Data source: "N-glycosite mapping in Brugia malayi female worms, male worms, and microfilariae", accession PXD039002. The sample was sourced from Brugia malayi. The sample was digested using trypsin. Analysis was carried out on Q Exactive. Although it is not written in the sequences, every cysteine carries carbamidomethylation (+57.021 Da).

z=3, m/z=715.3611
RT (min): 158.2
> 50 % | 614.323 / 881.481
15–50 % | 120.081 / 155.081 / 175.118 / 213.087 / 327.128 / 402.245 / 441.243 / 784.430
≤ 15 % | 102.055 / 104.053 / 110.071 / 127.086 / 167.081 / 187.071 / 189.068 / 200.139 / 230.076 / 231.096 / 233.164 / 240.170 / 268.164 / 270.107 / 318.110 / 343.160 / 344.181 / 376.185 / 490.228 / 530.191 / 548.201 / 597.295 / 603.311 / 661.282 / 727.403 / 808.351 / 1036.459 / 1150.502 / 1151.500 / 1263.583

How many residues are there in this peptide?
It contains 19 residues.

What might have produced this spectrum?
MGETEIFIDNLPGLPDNIR, probability 99%

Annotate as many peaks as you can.
immonium E: 102.055
immonium M: 104.053
immonium F: 120.081
PG-CO internal: 127.086
PG internal: 155.081
y_1: 175.118
GE internal: 187.071
b_2: 189.068
PD internal: 213.087
DN internal: 230.076
ET internal: 231.096
LPG internal: 268.164
b_3: 318.110
PDN internal: 327.128
IDN internal: 343.160
TEI internal: 344.181
FID internal: 376.185
y_3: 402.245
y_8^2: 441.243
FIDN internal: 490.228
b_5-H2O: 530.191
b_5: 548.201
y_5-NH3: 597.295
y_11-H2O^2: 603.311
y_5: 614.323
b_6: 661.282
y_6: 727.403
y_7: 784.430
b_7: 808.351
y_8: 881.481
b_9: 1036.459
b_10: 1150.502
b_10 isotope: 1151.500
b_11: 1263.583

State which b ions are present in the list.
b2, b3, b5, b6, b7, b9, b10 and b11.

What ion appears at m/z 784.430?
m/z 784.430, ion y_7, the last 7 residues (GLPDNIR), charge 1+.